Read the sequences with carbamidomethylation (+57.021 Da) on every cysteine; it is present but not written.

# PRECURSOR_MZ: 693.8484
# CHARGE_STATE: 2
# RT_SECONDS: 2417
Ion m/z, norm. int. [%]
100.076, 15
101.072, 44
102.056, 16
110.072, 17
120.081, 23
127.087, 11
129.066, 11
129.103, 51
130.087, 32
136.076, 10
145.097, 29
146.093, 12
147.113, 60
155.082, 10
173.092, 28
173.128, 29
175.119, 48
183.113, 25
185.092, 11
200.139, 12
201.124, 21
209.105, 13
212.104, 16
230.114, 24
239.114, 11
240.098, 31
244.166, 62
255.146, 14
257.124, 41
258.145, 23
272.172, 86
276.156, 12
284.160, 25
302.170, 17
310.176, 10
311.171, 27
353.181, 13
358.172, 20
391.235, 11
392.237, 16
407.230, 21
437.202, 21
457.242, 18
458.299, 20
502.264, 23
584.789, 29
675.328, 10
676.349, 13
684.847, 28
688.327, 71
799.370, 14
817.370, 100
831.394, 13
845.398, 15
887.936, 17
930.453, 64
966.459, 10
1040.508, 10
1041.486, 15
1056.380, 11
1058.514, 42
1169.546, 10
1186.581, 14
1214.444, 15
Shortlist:
#1 VTQQIEGETEPR (prob. 99%)
Intensity explained: 52%
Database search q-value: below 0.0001
Neutral mass: 1385.682 Da
Peaks accounted for: 101.072: Imm-Q, 102.056: Imm-E, 173.128: a2, 175.119: y1, 183.113: b2-H2O, 201.124: b2, 212.104: int(TQ-H2O), 230.114: int(TQ), 255.146: y2-NH3, 257.124: int(QQ), 272.172: y2, 311.171: b3-H2O, 358.172: int(TQQ), 457.242: b4, 502.264: y4, 584.789: y10-H2O(2+), 684.847: prec-H2O(2+), 688.327: y6, 817.370: y7, 930.453: y8, 1040.508: y9-H2O, 1041.486: y9-NH3, 1058.514: y9, 1169.546: y10-NH3, 1186.581: y10

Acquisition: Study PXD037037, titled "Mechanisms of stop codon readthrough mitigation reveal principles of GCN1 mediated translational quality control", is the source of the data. Species in the dataset: Caenorhabditis elegans and Homo sapiens. Digestion was done with trypsin. Spectra from Q Exactive HF, fragmentation method HCD.